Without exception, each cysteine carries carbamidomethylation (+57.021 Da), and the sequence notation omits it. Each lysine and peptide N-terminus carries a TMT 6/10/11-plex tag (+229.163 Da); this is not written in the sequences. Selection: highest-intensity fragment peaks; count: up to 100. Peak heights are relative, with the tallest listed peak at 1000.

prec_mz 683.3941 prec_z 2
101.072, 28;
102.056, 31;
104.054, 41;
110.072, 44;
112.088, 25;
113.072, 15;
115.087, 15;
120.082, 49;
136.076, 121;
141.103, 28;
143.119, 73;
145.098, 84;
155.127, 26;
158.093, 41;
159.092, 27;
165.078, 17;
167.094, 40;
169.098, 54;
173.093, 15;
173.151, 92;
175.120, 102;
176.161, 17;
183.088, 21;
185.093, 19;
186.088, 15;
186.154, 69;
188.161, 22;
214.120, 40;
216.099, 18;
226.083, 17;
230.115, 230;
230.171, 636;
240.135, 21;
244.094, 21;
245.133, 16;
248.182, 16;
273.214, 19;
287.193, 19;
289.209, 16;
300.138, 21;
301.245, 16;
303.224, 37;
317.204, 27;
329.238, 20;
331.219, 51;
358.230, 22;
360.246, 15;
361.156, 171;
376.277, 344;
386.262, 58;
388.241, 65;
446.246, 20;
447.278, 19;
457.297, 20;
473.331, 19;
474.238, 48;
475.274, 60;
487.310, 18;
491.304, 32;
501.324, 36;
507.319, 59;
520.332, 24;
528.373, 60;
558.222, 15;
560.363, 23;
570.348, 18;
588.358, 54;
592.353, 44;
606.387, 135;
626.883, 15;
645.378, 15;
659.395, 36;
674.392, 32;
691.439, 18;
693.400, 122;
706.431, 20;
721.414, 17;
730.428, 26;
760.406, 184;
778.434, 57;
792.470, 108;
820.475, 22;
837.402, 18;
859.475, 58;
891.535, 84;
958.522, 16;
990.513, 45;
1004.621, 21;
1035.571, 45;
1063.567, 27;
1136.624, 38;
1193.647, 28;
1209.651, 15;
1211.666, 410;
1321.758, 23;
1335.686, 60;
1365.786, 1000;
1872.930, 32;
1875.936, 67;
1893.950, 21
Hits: {"TGSLGDVMK": "99%"}
Modifications: only the fixed ones
Molecular formula: C53[13C]8H106N12[15N]2O18S
Intensity explained: 47%
Bond coverage: 8 of 8
Observed mass: 1364.774 Da
Order taken from the database: none
Fragment ions:
- 376.28: y1
- 507.32: y2
- 606.39: y3
- 721.41: y4
- 778.43: y5
- 1035.57: y8
- 331.22: b1
- 388.24: b2
- 475.27: b3
- 588.36: b4
- 645.38: b5
- 760.41: b6
- 859.48: b7
- 990.51: b8
- 570.35: b4-H2O
- 303.22: a1
- 360.25: a2
- 447.28: a3
- 560.36: a4
- 674.39: precursor-H2O(2+)
- 1365.79: precursor
- 104.05: M immonium
- 230.17: cleaved tag

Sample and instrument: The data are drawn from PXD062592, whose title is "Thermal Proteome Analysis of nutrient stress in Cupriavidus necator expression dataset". The analysed material came from Cupriavidus necator H16. Recorded for this sample: strain: H16; material: cells. The protein sample was treated with trypsin for digestion. Instrument of acquisition: Q Exactive. Fragments with a clear isotope pattern were recalculated as singly charged ions.